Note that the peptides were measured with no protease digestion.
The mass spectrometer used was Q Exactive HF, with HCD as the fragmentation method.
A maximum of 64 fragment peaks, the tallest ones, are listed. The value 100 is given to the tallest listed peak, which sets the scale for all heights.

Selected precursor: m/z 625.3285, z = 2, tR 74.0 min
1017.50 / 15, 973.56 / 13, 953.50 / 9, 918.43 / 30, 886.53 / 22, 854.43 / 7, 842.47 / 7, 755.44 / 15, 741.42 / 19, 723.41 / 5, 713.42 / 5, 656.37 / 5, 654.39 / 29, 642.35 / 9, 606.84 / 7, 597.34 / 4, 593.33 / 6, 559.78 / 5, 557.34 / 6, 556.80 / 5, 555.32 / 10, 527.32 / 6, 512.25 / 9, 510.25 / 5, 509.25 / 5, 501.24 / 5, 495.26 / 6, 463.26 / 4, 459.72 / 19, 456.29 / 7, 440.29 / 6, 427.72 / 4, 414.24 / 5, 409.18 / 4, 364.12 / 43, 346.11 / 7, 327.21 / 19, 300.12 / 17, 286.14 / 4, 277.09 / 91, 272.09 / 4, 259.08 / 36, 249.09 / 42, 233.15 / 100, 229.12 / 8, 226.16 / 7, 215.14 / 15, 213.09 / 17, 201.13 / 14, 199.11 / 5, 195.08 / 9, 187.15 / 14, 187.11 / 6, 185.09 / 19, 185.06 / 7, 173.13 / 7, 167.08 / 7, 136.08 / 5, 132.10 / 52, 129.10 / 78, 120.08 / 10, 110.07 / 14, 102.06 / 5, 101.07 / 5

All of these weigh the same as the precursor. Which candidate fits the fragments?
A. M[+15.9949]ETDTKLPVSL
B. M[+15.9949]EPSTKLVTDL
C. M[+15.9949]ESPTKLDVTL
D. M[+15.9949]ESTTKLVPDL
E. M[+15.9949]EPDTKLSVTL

M[+15.9949]ESPTKLDVTL, labeled C. In terms of matched b and y ions, the counts are 4 for A, 4 for B, 11 for C, 6 for D and 9 for E.

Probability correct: 99%
Fragment ions: 102.06: Imm-E | 132.10: y1+ | 167.08: SP-H2O internal | 173.13: VT-CO internal | 185.09: SP internal | 199.11: PT internal | 201.13: VT internal | 213.09: b2-CH4SO+ | 215.14: y2-H2O+ | 229.12: LD internal | 233.15: y2+ | 249.09: a2+ | 259.08: b2-H2O+ | 277.09: b2+ | 286.14: SPT internal | 300.12: b3-CH4SO+ | 327.21: PTK internal | 346.11: b3-H2O+ | 364.12: b3+ | 414.24: SPTK internal | 440.29: PTKL internal | 456.29: KLDV internal | 459.72: b8++ | 509.25: b9++ | 555.32: PTKLD internal | 559.78: b10++ | 593.33: p-CH4SO++ | 654.39: PTKLDV internal | 854.43: b8-CH4SO+ | 886.53: y8+ | 918.43: b8+ | 953.50: b9-CH4SO+ | 973.56: y9+ | 1017.50: b9+